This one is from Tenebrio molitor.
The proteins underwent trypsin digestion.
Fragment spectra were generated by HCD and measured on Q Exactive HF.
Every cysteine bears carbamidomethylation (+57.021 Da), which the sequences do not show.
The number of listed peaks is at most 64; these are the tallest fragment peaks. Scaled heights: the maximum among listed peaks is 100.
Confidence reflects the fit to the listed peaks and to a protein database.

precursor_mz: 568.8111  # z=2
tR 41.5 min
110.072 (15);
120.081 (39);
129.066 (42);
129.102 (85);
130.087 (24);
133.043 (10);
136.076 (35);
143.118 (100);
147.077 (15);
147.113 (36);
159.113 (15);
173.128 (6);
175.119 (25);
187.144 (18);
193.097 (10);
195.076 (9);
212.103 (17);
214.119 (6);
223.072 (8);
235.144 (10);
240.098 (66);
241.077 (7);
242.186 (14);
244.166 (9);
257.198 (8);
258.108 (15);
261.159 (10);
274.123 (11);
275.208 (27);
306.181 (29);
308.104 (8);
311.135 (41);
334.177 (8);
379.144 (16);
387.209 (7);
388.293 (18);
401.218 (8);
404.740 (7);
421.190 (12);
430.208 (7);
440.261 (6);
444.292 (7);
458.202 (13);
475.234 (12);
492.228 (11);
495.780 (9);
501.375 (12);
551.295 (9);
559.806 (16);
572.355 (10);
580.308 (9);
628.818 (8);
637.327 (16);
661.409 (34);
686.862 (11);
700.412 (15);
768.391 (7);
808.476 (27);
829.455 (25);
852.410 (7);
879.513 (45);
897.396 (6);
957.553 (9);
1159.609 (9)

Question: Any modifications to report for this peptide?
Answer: No modification to report.

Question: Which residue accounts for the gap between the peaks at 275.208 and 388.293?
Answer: Measured gap 113.085 versus residue mass 113.084: a match to leucine or isoleucine (L/I).

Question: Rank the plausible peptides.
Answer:
#1 EQAFCILKK, 99%

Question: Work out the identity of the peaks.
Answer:
- Imm-F, 120.08
- y1-H2O, 129.10
- y1-NH3, 130.09
- Imm-C(cam), 133.04
- y1, 147.11
- b2-H2O, 240.10
- y2-H2O, 257.20
- b2, 258.11
- y2, 275.21
- b3-H2O, 311.14
- internal-AFC, 379.14
- internal-CIL, 387.21
- y3, 388.29
- y6 2+, 404.74
- internal-FCI, 421.19
- y7 2+, 440.26
- b4-H2O, 458.20
- internal-AFCI, 492.23
- y8-NH3 2+, 495.78
- y4, 501.38
- precursor-H2O 2+, 559.81
- y5, 661.41
- y6, 808.48
- y7, 879.51

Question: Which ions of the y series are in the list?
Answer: y1, y2, y3, y4, y5, y6 and y7.